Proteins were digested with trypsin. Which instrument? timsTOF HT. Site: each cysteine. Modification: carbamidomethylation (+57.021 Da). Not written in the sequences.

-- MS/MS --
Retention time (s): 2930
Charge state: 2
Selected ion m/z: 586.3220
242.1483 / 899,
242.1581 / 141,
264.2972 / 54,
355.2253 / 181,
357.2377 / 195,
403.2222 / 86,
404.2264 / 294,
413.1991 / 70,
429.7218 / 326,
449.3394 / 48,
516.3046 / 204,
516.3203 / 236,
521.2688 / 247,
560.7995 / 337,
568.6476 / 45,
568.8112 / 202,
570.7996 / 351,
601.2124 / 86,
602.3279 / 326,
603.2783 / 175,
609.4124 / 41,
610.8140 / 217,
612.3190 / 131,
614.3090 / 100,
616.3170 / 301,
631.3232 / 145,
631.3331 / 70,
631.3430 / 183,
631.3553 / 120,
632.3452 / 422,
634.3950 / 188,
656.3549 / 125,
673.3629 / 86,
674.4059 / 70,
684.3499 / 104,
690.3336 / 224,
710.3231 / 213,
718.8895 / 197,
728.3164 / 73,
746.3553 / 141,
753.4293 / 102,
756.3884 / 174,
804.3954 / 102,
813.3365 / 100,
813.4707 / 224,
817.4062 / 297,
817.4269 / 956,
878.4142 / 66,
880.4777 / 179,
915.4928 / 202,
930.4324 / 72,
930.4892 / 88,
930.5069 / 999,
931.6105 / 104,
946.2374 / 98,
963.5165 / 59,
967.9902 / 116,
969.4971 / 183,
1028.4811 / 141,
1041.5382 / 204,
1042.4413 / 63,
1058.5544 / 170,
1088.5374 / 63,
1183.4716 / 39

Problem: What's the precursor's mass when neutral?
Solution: 1170.629 Da, where the mass equals 2 times (m/z − 1.00728).

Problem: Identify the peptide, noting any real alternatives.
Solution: LQIWDLAGQK [99%]

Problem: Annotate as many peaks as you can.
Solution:
m/z 242.1483: b(2)
m/z 403.2222: y(4)
m/z 516.3203: y(5)
m/z 521.2688: y(9)-NH3(2+)
m/z 614.3090: y(6)-NH3
m/z 631.3430: y(6)
m/z 817.4269: y(7)
m/z 930.5069: y(8)
m/z 1041.5382: y(9)-NH3
m/z 1058.5544: y(9)